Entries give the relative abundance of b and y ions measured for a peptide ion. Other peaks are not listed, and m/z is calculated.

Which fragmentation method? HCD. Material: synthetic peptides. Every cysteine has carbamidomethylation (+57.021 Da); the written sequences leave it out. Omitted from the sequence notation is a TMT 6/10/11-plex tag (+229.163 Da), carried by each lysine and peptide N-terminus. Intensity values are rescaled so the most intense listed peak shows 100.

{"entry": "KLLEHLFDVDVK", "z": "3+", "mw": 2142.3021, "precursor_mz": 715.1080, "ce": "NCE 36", "mz_array": [294.218,350.760,376.276,407.302,471.823,475.344,540.352,587.428,590.371,596.895,601.343,670.429,689.440,700.512,727.942,777.476,804.466,813.596,834.990,884.524,942.639,951.535,1064.619,1079.698,1192.782,1201.678,1330.720,1454.877], "intensity_array": [2,8,23,10,47,37,100,5,23,41,5,13,23,5,43,5,26,6,20,3,21,46,16,5,1,5,2,2], "annotation": ["b1^2","b2^2","y1","b3^2","b4^2","y2","b5^2","b1","y3","b6^2","y8^2","b7^2","y4","b2","b8^2","b9^2","y5","b3","b10^2","b11^2","b4","y6","y7","b5","b6","y8","y9","b8"]}

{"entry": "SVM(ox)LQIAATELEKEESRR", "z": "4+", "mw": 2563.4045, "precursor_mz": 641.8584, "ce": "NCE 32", "mz_array": [175.119,345.203,416.271,526.288,549.967,563.306,587.662,630.348,638.365,676.390,702.886,753.410,788.928,797.438,804.449,824.447,880.989,945.018], "intensity_array": [14,7,14,7,14,50,7,14,21,14,7,29,64,7,36,100,50,14], "annotation": ["y1","y6^3","b2","y11^3","y12^3","b3","y13^3","y14^3","y8^2","b4","y9^2","y10^2","y11^2","b17^3","b5","y12^2","y13^2","y14^2"]}

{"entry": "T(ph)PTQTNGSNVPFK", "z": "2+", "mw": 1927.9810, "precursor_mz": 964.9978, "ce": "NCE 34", "mz_array": [376.276,411.184,523.344,620.397,719.465,737.343,759.909,833.508,920.540,977.562,1091.605,1192.652,1210.530,1320.711,1518.811], "intensity_array": [26,45,4,100,9,3,2,4,3,8,6,6,3,2,10], "annotation": ["y1","b1","y2","y3","y4","b4","y12^2","y5","y6","y7","y8","y9","b9","y10","y12"]}

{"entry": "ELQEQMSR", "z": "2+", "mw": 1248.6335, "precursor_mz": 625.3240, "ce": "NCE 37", "mz_array": [175.119,262.151,359.213,393.191,472.297,521.250,600.355,650.293,729.398,778.351,857.457,891.435,988.497,1075.529], "intensity_array": [88,12,72,9,51,60,69,21,87,32,100,83,31,34], "annotation": ["y1","y2","b1","y3","b2","y4","b3","y5","b4","y6","b5","y7","b6","b7"]}

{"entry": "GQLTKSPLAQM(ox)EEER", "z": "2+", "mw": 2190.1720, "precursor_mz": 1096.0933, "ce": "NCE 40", "mz_array": [175.119,287.192,304.162,415.250,433.204,528.334,562.247,585.866,629.382,642.408,677.927,741.956,986.640,1073.672,1118.515,1283.809,1354.846,1482.904], "intensity_array": [100,44,80,98,33,51,28,3,46,39,28,37,50,52,6,23,20,9], "annotation": ["y1","b1","y2","b2","y3","b3","y4","b7^2","b4","b8^2","b9^2","b10^2","b5","b6","y9","b8","b9","b10"]}

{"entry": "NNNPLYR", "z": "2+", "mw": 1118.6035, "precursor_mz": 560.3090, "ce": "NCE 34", "mz_array": [175.119,338.182,344.213,451.266,458.256,548.319,572.299,662.362,669.352,776.405,782.436,945.499], "intensity_array": [100,8,17,1,15,21,86,6,6,8,38,17], "annotation": ["y1","y2","b1","y3","b2","y4","b3","y5","b4","y6","b5","b6"]}

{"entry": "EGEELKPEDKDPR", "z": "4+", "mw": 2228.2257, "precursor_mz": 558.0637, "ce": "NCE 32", "mz_array": [175.119,272.172,572.834,653.361,743.396], "intensity_array": [3,42,2,100,2], "annotation": ["y1","y2","b6^2","b11^3","b9^2"]}

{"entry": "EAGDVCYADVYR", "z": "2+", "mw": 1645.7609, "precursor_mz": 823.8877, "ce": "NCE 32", "mz_array": [175.119,338.182,359.213,430.250,437.251,487.271,602.298,701.367,861.397,946.409,1024.461,1045.477,1095.498,1210.525,1217.526,1288.563,1309.593], "intensity_array": [45,11,48,15,100,8,71,29,33,12,7,54,14,77,16,40,20], "annotation": ["y1","y2","b1","b2","y3","b3","b4","b5","b6","y7","b7","y8","b8","b9","y10","y11","b10"]}

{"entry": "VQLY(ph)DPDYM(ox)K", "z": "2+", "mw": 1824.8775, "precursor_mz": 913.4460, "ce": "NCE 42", "mz_array": [329.239,376.276,457.297,523.311,570.381,686.374,813.411,898.454,928.438,1140.518,1303.581], "intensity_array": [100,47,98,2,31,4,11,4,36,7,1], "annotation": ["b1","y1","b2","y2","b3","y3","b4","y5","b5","b7","b8"]}

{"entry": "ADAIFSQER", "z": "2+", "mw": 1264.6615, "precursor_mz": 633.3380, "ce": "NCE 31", "mz_array": [175.119,301.207,304.162,416.234,487.271,519.252,600.355,666.321,747.424,779.405,834.456,850.442,962.514,965.469,1091.557], "intensity_array": [52,15,3,62,25,7,65,18,52,14,24,100,24,38,44], "annotation": ["y1","b1","y2","b2","b3","y4","b4","y5","b5","y6","b6","y7","b7","y8","b8"]}

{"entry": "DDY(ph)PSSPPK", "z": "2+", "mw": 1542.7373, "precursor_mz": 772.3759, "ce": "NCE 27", "mz_array": [345.197,376.276,460.224,473.328,570.381,657.413,703.254,744.445,800.307,841.498,887.339,974.371,1071.423,1084.528,1168.476,1199.555], "intensity_array": [24,14,61,14,100,10,38,2,2,29,5,20,1,18,1,7], "annotation": ["b1","y1","b2","y2","y3","y4","b3","y5","b4","y6","b5","b6","b7","y7","b8","y8"]}

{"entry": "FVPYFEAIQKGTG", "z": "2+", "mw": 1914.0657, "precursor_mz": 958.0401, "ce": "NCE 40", "mz_array": [377.239,476.307,573.360,591.366,719.425,736.423,832.509,883.492,903.546,1012.534,1032.589,1083.571,1179.657,1196.655,1324.714,1342.720,1439.773,1538.842], "intensity_array": [100,45,2,14,15,7,10,3,9,6,5,7,4,3,3,2,14,2], "annotation": ["b1","b2","b3","y4","y5","b4","y6","b5","y7","b6","y8","b7","y9","b8","b9","y10","y11","y12"]}